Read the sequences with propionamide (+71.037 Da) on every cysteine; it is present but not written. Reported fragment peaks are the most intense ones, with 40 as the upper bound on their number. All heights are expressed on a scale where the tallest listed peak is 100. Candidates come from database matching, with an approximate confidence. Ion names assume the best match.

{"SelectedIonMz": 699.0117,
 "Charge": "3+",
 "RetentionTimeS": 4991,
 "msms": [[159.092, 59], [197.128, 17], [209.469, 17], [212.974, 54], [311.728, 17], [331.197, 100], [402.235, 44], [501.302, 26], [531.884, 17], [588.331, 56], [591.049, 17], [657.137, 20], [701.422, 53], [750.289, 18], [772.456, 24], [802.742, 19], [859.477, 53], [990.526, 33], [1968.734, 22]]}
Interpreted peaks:
159.092 imm(W)
331.197 y3
402.235 y4
501.302 y5
588.331 y6
701.422 y7
772.456 y8
859.477 y9
990.526 y10
Match: DSWNSGIITMMSALSVAPSK
Confidence: 0.90
Alternative assignments: none
Modifications: none; Precursor error: +0.3 ppm; Intensity explained: 67%; Cleavages seen: 8 of 19; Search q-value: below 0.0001; Protein match: MICOS complex subunit MIC13 (MICOS13, A0AAA9TCD6); Position in protein: 178-197; Order taken from the database: D1-M10, P18-K20

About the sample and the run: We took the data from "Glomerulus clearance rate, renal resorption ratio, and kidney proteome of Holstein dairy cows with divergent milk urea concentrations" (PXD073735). Sampled organism(s): Bos taurus. Recorded for this sample: strain: German Holstein; material: kidney cortex and medulla; medium: total mixed ration, 15% crude protein. Protein cleavage by trypsin. Analysis was carried out on Q Exactive HF.